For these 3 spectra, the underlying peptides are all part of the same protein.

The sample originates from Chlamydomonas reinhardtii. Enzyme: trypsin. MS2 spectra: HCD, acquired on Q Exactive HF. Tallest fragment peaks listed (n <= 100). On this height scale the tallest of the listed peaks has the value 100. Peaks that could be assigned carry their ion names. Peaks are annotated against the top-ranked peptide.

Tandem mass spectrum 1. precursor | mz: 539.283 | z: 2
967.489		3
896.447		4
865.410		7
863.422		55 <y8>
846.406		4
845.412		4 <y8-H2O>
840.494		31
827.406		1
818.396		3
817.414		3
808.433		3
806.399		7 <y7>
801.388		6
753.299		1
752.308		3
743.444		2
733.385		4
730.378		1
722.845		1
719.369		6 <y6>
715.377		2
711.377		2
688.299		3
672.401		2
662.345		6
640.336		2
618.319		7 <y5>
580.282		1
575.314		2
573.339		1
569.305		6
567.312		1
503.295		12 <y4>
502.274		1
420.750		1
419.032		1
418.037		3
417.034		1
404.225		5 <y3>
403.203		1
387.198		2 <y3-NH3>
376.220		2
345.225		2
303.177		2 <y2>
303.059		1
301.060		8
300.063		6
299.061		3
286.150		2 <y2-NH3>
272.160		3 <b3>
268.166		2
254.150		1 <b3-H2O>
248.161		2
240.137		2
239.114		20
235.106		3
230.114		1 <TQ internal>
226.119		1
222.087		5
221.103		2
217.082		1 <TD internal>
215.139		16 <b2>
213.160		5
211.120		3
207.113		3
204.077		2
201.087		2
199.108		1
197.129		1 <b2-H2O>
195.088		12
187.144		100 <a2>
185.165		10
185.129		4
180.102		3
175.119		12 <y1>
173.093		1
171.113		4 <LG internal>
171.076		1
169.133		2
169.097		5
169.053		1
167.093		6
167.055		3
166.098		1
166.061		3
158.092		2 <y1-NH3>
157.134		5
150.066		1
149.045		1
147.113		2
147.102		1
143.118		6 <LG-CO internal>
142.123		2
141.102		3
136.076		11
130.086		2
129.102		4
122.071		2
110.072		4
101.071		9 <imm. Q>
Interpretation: TLGSTDVTQR - confident, 99%

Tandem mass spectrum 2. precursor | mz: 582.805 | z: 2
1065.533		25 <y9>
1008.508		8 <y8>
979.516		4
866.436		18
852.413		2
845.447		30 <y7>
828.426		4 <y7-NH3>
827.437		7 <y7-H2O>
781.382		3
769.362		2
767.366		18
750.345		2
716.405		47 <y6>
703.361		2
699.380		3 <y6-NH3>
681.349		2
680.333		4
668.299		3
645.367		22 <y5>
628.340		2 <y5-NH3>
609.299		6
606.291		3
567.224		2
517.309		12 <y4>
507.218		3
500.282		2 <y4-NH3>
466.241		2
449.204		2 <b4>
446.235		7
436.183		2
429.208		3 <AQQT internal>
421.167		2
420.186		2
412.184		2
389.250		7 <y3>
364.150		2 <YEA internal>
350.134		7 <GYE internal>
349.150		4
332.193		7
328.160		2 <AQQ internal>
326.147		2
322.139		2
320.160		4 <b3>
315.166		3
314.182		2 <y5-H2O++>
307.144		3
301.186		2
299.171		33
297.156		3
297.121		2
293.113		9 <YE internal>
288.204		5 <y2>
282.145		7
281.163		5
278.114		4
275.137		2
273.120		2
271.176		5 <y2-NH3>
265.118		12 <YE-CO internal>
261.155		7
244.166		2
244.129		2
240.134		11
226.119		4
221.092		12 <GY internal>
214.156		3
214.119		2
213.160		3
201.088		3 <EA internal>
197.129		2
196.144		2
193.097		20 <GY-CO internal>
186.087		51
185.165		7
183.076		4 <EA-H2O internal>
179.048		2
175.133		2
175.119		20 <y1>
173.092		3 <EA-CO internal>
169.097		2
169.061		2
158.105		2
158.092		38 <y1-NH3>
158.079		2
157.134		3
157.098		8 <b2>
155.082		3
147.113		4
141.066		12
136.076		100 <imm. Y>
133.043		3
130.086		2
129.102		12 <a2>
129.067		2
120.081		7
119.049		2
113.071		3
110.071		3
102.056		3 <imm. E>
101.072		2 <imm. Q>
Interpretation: VGYEAQQTLR - confident, 99%

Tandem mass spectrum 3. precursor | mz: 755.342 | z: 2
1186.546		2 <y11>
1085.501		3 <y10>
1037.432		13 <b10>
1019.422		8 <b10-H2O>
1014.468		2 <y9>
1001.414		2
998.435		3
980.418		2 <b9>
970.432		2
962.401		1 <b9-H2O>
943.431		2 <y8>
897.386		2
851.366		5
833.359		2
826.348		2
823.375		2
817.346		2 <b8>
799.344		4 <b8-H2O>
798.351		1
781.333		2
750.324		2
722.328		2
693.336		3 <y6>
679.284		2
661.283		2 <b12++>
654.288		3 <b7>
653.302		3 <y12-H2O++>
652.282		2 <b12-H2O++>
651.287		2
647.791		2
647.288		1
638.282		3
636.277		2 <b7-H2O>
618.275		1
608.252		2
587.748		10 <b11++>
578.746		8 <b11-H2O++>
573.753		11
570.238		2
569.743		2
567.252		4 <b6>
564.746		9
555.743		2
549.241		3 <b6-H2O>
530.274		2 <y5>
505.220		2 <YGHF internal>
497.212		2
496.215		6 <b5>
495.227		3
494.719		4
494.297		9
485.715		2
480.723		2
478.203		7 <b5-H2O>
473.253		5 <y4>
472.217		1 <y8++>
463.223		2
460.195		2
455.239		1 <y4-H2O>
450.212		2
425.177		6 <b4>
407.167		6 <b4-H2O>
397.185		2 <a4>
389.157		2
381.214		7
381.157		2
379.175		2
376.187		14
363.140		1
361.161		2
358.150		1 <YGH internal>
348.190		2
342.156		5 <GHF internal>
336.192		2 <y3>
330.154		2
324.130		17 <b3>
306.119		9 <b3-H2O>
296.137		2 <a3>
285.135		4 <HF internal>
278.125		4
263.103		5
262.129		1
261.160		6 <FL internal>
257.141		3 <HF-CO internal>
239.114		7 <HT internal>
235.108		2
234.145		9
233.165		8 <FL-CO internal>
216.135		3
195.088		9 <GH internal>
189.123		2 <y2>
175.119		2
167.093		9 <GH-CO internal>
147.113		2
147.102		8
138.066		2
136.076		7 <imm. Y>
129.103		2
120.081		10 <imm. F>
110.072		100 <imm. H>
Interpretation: EGHTAASYYGHFLG - confident, 99%

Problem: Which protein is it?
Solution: Uncharacterized protein (CHLRE_06g283100v5, A8J250).

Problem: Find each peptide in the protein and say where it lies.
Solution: VGYEAQQTLR (139-148), TLGSTDVTQR (174-183), EGHTAASYYGHFLG (184-197).

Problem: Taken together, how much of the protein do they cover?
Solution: A total of 34 of 197 residues (17%).